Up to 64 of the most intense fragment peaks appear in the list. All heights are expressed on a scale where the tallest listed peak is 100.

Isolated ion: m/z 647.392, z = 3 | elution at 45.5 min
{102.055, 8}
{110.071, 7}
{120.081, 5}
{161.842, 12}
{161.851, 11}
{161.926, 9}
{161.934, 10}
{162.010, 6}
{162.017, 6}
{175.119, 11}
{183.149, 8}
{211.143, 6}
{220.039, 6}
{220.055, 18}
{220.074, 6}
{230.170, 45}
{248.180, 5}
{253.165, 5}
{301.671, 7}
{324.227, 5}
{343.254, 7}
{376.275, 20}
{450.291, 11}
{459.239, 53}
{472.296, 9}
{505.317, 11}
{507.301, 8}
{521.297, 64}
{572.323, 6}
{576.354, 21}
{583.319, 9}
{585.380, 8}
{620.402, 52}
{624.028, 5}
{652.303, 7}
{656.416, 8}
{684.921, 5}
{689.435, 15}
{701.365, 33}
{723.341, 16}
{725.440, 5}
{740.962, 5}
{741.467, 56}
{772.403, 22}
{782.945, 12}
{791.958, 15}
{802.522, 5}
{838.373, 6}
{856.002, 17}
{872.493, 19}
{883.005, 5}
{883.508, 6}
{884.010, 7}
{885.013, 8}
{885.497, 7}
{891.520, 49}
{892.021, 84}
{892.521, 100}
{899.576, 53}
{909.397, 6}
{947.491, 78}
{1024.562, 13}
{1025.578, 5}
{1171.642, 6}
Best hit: (tmt)-GGDLEALRPLLAEK(tmt) [very high, 99%]
Elemental formula: C81[13C]8H152N20[15N]2O25; Intensity explained: 46%; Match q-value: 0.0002; Protein match: UDP-N-acetylmuramoylalanine--D-glutamate ligase (murD, A0A6P1ZN46)
Labelled peaks:
mz,ion
521.297,b(8)^2
741.467,y(11)^2
459.239,b(3)
899.576,y(6)
620.402,y(9)^2
230.170,cleaved tag
701.365,b(5)
772.403,b(6)
576.354,y(3)
376.275,y(1)
689.435,y(4)
1024.562,b(8)-17
782.945,b(13)^2
450.291,y(6)^2
505.317,y(2)
102.055,immonium E
183.149,int. PL-28
211.143,int. PL
572.323,b(4)
802.522,y(5)
324.227,int. PLL
253.165,y(2)^2
684.921,y(10)^2

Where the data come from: The sample analysed here came from Oceanidesulfovibrio marinus. Sample details: run type: fraction series; strain: CS1; material: cells. Proteolytic enzyme: trypsin. Mass spectrometer: Q Exactive Plus. Fragmentation method: HCD.